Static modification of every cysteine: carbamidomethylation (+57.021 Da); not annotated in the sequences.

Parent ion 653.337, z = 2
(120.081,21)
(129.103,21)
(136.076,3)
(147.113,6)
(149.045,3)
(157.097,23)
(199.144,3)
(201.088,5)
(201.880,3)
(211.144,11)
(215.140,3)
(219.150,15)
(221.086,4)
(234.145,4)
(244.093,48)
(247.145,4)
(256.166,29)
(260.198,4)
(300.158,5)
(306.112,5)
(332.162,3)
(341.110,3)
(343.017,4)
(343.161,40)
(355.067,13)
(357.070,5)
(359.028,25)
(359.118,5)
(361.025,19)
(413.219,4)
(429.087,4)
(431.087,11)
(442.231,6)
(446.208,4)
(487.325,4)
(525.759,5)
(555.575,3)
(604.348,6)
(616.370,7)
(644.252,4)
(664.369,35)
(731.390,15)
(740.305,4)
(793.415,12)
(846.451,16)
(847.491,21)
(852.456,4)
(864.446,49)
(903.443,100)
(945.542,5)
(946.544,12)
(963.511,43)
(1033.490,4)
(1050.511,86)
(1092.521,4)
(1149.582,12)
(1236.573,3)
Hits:
#1 [+43.0058]-AEVVAEPFSVSK (confidence 0.85)
Monoisotopic mass: 1304.6612 Da
Backbone bonds with an ion: 7 of 11
Protein: Peptidyl-prolyl cis-trans isomerase (LOC113507560, A0A7E5X1C1)
Residues: 190-201
Neutral mass: 1304.659 Da
Stretches of unproven order: A1-E2, P7-V10
Peak identities:
| m/z | ion |
|---|---|
| 120.081 | immonium F |
| 129.103 | y1-H2O+ |
| 147.113 | y1+ |
| 234.145 | y2+ |
| 244.093 | b2+ |
| 300.158 | int. VAE |
| 332.162 | int. PFS |
| 343.161 | b3+ |
| 442.231 | b4+ |
| 664.369 | y6+ |
| 793.415 | y7+ |
| 864.446 | y8+ |
| 963.511 | y9+ |

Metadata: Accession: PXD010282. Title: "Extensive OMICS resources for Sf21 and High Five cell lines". The study's record names Spodoptera frugiperda and Trichoplusia ni. The protease used was trypsin. The peak lists were processed by MaxQuant, which moves fragments of known charge to their 1+ m/z.